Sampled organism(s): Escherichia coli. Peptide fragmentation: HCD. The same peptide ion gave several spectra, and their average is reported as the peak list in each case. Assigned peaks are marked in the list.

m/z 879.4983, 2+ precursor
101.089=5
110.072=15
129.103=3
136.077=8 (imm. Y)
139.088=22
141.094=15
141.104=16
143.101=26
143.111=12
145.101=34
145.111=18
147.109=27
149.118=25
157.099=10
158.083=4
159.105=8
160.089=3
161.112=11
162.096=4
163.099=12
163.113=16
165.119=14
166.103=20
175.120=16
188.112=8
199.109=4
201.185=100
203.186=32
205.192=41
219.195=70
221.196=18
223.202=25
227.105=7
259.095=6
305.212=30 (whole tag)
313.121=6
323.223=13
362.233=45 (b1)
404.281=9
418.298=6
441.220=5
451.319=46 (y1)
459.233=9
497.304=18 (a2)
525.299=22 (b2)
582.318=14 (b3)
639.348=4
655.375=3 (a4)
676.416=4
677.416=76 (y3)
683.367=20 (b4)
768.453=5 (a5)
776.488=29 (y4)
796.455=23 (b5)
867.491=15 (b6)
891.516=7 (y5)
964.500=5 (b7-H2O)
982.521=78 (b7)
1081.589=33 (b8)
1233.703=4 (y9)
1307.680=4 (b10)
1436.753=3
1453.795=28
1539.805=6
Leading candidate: (itraq8)-GYGTLADVPEK(itraq8)
Estimated probability: 99%
Alternatives: nothing close
Modifications: an iTRAQ 8-plex tag on the N-terminus and an iTRAQ 8-plex tag on K11
Calculated monoisotopic mass: 1756.9821 Da
Matched intensity: 40%
Taxon: Escherichia coli